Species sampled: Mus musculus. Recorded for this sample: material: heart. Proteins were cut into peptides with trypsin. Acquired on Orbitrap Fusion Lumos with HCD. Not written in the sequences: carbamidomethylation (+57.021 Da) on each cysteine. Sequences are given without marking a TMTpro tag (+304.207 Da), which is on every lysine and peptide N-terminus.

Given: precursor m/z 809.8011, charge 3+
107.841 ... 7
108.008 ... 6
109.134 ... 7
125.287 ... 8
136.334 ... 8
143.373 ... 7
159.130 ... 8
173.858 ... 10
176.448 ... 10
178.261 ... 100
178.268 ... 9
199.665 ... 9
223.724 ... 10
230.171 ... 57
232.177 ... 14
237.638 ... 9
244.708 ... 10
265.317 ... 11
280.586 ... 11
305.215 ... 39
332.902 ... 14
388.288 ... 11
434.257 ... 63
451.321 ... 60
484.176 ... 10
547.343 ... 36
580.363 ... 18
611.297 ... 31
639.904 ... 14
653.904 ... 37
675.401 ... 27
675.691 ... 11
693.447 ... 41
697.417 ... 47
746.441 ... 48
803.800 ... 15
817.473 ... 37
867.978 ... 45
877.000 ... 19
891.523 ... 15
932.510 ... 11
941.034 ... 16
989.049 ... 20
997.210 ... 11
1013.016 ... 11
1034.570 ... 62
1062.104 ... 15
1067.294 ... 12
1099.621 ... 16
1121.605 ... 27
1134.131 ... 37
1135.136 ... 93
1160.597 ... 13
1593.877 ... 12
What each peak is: 451.321 is y1 | 580.363 is y2 | 693.447 is y3 | 1034.570 is y6 | 1121.605 is y7 | 877.000 is y11++ | 941.034 is y12++ | 434.257 is b1 | 547.343 is b2 | 675.401 is b3 | 746.441 is b4 | 817.473 is b5 | 653.904 is b7++ | 697.417 is b8++ | 867.978 is b11++ | 989.049 is b13++ | 932.510 is y12-NH3++ | 803.800 is precursor-H2O+++ | 305.215 is intact tag
Possible identities:
#1 ELQAAGKSPEDLEK: very strong, 99%
Mods: only the fixed ones | Molecular formula: C88[13C]21H182N20[15N]6O34 | Calculated monoisotopic mass: 2426.3838 Da | Cleavages seen: 10 of 13 | Precursor neutral mass: 2426.381 Da | Order not fixed by the main ion series: G6-K7, P9-D11